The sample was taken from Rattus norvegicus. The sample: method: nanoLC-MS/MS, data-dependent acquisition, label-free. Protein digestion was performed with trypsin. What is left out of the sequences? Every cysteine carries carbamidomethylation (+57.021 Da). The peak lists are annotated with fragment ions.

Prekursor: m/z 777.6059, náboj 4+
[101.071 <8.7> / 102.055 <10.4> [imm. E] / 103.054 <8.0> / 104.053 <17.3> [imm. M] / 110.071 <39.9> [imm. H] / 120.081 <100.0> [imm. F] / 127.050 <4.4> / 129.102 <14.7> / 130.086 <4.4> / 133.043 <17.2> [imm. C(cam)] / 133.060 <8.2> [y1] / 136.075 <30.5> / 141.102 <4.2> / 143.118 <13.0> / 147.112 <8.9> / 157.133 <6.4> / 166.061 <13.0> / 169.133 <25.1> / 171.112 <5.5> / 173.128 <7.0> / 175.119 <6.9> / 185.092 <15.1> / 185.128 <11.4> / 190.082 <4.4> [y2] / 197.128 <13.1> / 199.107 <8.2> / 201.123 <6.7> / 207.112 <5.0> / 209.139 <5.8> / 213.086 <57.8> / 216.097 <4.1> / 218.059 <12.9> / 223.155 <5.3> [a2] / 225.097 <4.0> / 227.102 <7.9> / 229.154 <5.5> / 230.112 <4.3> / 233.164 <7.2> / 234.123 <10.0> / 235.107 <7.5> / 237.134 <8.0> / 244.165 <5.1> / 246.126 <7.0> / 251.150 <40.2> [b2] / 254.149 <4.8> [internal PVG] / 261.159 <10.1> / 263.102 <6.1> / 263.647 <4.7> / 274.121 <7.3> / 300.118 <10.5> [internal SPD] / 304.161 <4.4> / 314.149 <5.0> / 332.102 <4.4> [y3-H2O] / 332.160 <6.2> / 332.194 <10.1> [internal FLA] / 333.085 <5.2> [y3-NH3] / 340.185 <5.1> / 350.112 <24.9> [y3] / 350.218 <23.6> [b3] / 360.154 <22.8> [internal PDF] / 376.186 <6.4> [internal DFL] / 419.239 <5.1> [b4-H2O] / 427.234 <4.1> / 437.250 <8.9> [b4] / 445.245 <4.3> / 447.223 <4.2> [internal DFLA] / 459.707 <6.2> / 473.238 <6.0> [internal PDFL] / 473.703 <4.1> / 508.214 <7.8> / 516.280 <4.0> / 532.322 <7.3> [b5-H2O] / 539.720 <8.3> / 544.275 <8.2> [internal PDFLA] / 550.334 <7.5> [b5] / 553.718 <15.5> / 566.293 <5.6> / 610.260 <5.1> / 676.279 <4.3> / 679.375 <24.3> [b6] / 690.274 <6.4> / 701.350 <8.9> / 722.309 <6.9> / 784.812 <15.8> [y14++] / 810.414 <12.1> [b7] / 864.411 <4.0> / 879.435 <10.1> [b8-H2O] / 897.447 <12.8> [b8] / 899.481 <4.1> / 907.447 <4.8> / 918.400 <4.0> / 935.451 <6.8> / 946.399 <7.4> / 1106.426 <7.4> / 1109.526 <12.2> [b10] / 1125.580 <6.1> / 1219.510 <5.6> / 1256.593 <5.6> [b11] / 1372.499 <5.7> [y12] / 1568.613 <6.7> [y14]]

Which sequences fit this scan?
IHVSLEMSPDFLAVPVGSHEDSHCICGN
Match confidence: 0.99